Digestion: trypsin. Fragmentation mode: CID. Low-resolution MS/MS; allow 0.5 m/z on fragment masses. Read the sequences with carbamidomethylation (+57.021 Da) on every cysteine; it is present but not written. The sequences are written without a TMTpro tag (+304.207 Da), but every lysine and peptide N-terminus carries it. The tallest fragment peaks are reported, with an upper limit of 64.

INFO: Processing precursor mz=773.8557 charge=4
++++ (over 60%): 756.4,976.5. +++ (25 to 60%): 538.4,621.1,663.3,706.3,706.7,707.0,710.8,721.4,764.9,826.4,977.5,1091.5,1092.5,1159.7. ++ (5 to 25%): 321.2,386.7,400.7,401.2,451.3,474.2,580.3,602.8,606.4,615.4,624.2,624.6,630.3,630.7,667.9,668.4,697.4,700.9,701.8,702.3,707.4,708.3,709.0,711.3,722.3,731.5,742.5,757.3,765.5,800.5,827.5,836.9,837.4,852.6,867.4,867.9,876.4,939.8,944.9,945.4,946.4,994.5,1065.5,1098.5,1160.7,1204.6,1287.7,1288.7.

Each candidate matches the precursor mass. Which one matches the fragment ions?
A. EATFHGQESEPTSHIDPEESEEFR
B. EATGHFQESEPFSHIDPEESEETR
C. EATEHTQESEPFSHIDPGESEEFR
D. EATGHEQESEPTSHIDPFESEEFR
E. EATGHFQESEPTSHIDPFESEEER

B
The b and y ions that match come to 12 for A, 20 for B, 7 for C, 9 for D and 14 for E.

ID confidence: confident, 99%
Peak assignments: 621.1 is y(5) | 976.5 is y(8) | 1091.5 is y(9) | 836.9 is y(14)^2 | 606.4 is b(3) | 663.3 is b(4) | 800.5 is b(5) | 400.7 is b(5)^2 | 474.2 is b(6)^2 | 538.4 is b(7)^2 | 710.8 is b(10)^2 | 876.4 is b(13)^2 | 706.7 is b(16)^3 | 602.8 is b(8)^2 or y(10)^2 | 944.9 is y(16)^2 or b(14)^2 | 1204.6 is y(10) or b(8) | 977.5 is y(8) iso1 | 1092.5 is y(9) iso1